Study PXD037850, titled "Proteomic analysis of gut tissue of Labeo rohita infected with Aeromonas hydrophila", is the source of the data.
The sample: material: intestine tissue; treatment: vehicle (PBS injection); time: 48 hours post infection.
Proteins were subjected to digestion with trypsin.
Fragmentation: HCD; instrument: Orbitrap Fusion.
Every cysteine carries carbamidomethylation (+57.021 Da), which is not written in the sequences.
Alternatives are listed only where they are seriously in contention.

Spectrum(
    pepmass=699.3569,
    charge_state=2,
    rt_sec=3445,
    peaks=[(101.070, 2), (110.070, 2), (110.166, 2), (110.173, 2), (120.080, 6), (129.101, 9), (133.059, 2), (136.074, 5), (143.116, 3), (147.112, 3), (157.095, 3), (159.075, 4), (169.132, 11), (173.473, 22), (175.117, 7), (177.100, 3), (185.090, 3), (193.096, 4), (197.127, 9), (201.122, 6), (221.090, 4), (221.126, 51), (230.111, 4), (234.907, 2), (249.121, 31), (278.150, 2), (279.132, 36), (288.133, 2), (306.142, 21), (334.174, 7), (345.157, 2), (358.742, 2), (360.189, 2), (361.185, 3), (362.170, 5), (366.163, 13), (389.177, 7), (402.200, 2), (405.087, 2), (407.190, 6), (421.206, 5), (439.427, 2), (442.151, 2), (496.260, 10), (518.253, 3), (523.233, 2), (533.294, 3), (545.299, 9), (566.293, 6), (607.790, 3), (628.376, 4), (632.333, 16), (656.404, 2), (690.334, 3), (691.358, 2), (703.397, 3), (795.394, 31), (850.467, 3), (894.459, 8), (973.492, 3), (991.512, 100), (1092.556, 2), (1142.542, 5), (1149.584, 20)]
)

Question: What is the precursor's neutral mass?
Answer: A neutral mass of 1396.699 Da follows from (m/z − 1.00728) × 2.

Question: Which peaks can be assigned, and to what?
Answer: 175.117 [y1+ +R] | 545.299 [y5+] | 632.333 [y6+ +S] | 795.394 [y7+ +Y] | 894.459 [y8+ +V] | 991.512 [y9+ +P] | 496.260 [y9++] | 1092.556 [y10+ +T] | 1149.584 [y11+ +G] | 249.121 [b2+ +TF] | 306.142 [b3+ +G] | 407.190 [b4+ +T] | 566.293 [y11-H2O++] | 288.133 [b3-H2O+] | 389.177 [b4-H2O+] | 221.126 [a2+] | 278.150 [a3+] | 157.095 [int(SP-CO)] | 159.075 [int(GT)] | 169.132 [int(PV-CO)] | 185.090 [int(SP)] | 197.127 [int(PV)] | 360.189 [int(PVY)] | 120.080 [immonium F] | 136.074 [immonium Y]

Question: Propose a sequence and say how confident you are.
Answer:
#1 TFGTPVYSPVSSR: firm

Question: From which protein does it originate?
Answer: Peripherin (ROHU_029982, A0A498M1K6), residues 13 to 25.

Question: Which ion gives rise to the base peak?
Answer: Peak at m/z 991.512, assigned y9+: the last 9 residues (PVYSPVSSR), charge 1+.